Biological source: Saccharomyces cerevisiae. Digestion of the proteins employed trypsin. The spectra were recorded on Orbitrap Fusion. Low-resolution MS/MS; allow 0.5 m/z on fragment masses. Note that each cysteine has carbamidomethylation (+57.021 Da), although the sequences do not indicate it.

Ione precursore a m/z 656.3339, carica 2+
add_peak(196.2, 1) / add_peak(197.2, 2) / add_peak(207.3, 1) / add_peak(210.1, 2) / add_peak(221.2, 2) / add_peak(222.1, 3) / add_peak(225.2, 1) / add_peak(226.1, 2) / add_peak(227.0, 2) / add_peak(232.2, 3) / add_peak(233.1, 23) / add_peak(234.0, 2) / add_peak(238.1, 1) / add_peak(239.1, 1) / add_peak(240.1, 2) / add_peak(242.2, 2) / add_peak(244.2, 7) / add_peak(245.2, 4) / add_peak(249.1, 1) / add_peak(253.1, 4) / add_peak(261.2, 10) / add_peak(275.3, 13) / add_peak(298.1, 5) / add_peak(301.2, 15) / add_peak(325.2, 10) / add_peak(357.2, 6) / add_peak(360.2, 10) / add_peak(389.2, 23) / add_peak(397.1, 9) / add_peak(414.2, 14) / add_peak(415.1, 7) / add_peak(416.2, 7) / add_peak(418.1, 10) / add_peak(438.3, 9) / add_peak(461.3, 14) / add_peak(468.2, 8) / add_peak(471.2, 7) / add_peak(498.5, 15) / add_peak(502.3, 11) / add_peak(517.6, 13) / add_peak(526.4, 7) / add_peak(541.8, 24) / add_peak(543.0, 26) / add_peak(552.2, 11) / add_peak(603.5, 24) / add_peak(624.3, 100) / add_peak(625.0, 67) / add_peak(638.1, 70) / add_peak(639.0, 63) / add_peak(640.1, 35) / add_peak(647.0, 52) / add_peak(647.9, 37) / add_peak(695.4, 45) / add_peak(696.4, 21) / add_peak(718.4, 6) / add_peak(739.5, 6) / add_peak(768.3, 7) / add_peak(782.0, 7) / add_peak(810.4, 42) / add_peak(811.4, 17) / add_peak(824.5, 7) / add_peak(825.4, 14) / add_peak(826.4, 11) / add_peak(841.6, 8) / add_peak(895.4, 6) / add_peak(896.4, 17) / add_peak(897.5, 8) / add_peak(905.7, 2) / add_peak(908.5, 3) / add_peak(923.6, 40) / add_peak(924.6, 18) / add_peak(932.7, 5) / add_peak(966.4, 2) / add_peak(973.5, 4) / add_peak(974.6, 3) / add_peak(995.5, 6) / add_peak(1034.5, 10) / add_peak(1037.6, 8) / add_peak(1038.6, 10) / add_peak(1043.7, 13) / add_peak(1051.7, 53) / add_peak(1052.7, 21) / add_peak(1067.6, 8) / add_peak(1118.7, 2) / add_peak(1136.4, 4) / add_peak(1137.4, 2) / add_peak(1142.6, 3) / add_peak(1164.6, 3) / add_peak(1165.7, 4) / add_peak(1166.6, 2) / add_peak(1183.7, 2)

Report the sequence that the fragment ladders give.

The precursor ion at m/z 656.3339 carries charge 2+, so its neutral mass is 1310.653 Da.

Series: y; read from: C-terminus; start: water plus a proton (19.018):
y2 275.3: +256.3 = maybe K/Q + K/Q
y(n) 461.3: +186.0 = a gap that could be W, or A + D, or E + G, or S + V
y(n) 624.3: +163.0 = Y
y(n) 695.4: +71.1 = A
y(n) 810.4: +115.0 = D
y(n) 923.6: +113.2 = L/I
y(n) 1051.7: +128.1 = K/Q
y(n) 1164.6: +112.9 = L/I
Gap between the last y ion and the whole peptide (MH+): 147.1 = maybe F, or M(+15.99)

b ions read from the N-terminal end; the starting point is a proton (1.007):
b2 261.2: +260.2 = a gap that could be E + M, or F + L/I, or L/I + M(+15.99), or P + Y
b3 389.2: +128.0 = K/Q
b4 502.3: +113.1 = L/I
b(n) 908.5: +406.2 = a gap of unknown composition
b(n) 1037.6: +129.1 = E
b(n) 1165.7: +128.1 = K/Q
Between the last b ion and the whole peptide (MH+ - H2O): 127.9 = K/Q

The complement of y 461.3 lies 57.1 from b 908.5: G

What the steps support is <gap 147.1>L(K/Q)LDAYGE(K/Q)(K/Q); they leave the rest open. Leu and Ile weigh the same, so both are written L.

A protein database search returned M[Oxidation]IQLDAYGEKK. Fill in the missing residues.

M[Oxidation] accounts for the 147.1 gap (calc. 147.035).
The peptide's calculated mass is 1310.654 Da.

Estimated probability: 99%
Ion assignments: 233.1 (a2), 261.2 (b2), 275.3 (y2), 389.2 (b3), 461.3 (y4), 502.3 (b4), 526.4 (y9^2), 624.3 (y5), 647.0 (precursor-H2O^2), 695.4 (y6), 696.4 (y6+i), 810.4 (y7), 811.4 (y7+i), 905.7 (y8-H2O), 908.5 (b8), 923.6 (y8), 924.6 (y8+i), 1034.5 (y9-NH3), 1037.6 (b9), 1051.7 (y9), 1052.7 (y9+i), 1164.6 (y10), 1165.7 (b10), 1166.6 (b10+i)